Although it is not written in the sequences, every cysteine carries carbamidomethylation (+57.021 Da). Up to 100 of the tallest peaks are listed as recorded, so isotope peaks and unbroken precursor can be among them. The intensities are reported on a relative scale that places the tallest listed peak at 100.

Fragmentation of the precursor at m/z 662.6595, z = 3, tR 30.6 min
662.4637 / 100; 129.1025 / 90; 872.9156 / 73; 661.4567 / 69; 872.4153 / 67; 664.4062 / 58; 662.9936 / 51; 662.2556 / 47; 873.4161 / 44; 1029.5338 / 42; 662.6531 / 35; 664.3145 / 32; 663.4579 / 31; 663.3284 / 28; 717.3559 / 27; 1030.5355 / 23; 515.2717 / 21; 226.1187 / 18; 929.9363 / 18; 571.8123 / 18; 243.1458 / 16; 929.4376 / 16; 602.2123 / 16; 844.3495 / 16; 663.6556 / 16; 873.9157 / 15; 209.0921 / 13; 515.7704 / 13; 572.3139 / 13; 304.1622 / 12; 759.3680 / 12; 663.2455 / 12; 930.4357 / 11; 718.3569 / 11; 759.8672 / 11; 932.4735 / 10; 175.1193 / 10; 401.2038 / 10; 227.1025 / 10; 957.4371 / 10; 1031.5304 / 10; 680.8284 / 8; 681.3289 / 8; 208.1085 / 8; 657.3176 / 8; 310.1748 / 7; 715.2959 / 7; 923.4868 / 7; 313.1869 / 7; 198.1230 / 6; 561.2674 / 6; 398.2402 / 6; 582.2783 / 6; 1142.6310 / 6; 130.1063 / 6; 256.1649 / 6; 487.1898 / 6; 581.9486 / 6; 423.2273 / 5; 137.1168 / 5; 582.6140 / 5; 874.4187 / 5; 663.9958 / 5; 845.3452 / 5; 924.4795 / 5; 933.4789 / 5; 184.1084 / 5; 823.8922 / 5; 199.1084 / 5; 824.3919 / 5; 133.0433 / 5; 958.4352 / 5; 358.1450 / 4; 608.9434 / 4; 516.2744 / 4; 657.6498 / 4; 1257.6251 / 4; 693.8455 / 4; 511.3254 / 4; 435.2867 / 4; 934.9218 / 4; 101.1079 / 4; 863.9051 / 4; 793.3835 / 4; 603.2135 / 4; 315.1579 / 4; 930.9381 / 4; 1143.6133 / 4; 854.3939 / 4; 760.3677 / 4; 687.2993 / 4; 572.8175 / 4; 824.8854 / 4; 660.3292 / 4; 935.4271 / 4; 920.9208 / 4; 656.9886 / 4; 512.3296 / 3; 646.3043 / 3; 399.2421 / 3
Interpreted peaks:
a1	101.1079
y1	175.1193
int. PE-28	199.1084
int. PE-18	209.0921
b2-17	226.1187
int. PE	227.1025
b2	243.1458
y2	304.1622
int. PSK	313.1869
int. PEM	358.1450
y7^2	423.2273
int. PEME	487.1898
y9^2	515.2717
y9^2 isotope	515.7704
y9^2 2nd isotope	516.2744
y4	561.2674
y10^2	571.8123
y10^2 isotope	572.3139
y10^2 2nd isotope	572.8175
y15^3	581.9486
y15^3 isotope	582.2783
y15^3 2nd isotope	582.6140
int. PEMED	602.2123
int. PEMED isotope	603.2135
parent-17^3	656.9886
parent-17^3 isotope	657.3176
parent-17^3 2nd isotope	657.6498
y5	660.3292
y12^2	693.8455
int. PEMEDL	715.2959
y6	717.3559
y6 isotope	718.3569
y13^2	759.3680
y13^2 isotope	759.8672
y13^2 2nd isotope	760.3677
y14^2	823.8922
y14^2 isotope	824.3919
b7	844.3495
b7 isotope	845.3452
y15-17^2	863.9051
y15^2	872.4153
y15^2 isotope	872.9156
y15^2 2nd isotope	873.4161
y15^2 3rd isotope	873.9157
y16-17^2	920.9208
y16^2	929.4376
y16^2 isotope	929.9363
y16^2 2nd isotope	930.4357
y16^2 3rd isotope	930.9381
y8	932.4735
y8 isotope	933.4789
b8	957.4371
b8 isotope	958.4352
y9	1029.5338
y9 isotope	1030.5355
y9 2nd isotope	1031.5304
y10	1142.6310
y11	1257.6251
Call: KNPEMEDLPSKGVQEER
Reliability: 99%
Modified residues: none
Formula: C82H136N24O31S
Monoisotopic mass: 1984.9524 Da
Explained intensity: 50%
Protein: Nuclear valosin-containing protein-like (NVL, O15381)
Position in protein: 499-515
Protein's organism: Homo sapiens

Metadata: The sample comes from Homo sapiens. The sample: extract: whole proteome; method: triplex SILAC (light/medium/heavy), basic reversed-phase fractionation, Q Exactive; silac mix: light DMSO, medium lenalidomide 1 uM, heavy lenalidomide 10 uM; fraction: 09. The protein sample was treated with trypsin for digestion. For these spectra the fragmentation method was HCD.